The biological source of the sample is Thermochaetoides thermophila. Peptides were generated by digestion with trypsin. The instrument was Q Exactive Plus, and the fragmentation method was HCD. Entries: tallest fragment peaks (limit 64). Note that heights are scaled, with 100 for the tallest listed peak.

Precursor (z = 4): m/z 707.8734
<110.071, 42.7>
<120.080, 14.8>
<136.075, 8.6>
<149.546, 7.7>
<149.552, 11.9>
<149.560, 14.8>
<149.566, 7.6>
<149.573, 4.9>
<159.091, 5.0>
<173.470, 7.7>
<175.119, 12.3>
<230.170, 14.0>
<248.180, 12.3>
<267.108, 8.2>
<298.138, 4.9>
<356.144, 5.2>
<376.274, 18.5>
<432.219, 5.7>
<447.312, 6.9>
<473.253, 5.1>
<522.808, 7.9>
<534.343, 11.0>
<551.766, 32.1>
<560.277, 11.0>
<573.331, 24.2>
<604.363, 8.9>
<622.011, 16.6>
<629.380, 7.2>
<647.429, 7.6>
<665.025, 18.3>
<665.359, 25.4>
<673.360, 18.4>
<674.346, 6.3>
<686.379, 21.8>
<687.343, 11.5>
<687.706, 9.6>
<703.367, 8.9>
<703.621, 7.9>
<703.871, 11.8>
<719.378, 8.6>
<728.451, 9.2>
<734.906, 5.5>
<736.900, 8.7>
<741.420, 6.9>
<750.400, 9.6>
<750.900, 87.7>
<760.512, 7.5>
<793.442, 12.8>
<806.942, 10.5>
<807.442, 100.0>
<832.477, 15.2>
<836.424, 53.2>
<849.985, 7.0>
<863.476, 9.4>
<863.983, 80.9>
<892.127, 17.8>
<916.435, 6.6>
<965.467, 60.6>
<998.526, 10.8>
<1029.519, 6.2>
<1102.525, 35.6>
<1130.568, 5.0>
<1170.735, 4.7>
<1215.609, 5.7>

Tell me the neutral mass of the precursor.
Neutral mass: 2827.464 Da; formula: (m/z − 1.00728) × 4.

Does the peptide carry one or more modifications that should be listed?
Yes: a TMT 6/10/11-plex tag on the N-terminus and a TMT 6/10/11-plex tag on K5.

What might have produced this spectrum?
[+229.1629]-NEVDK[+229.1629]TPEELIHEYLQQER - 0.99

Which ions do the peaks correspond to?
- 110.071: imm H
- 136.075: imm Y
- 175.119: y1
- 230.170: whole tag
- 267.108: int. HE
- 356.144: int. PEE
- 432.219: y3
- 473.253: b2
- 522.808: b5^2
- 551.766: y8^2
- 560.277: y4
- 573.331: b6^2
- 622.011: b12^3
- 665.025: b13^3
- 665.359: b13^3 isotope
- 673.360: y5
- 686.379: b8^2
- 687.343: b4
- 703.367: precursor-H2O^4
- 703.621: precursor-NH3^4
- 703.871: precursor-NH3^4 isotope
- 719.378: b14^3
- 750.900: b9^2
- 807.442: b10^2
- 836.424: y6
- 863.983: b11^2
- 965.467: y7
- 1102.525: y8
- 1215.609: y9

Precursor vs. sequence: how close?
The error is -4.0 ppm relative to the theoretical m/z of 707.8762.

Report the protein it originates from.
Reverse transcriptase domain-containing protein (CTHT_0008870, G0S062, Chaetomium thermophilum), residues 745 to 763.

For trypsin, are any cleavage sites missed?
1, located after K5.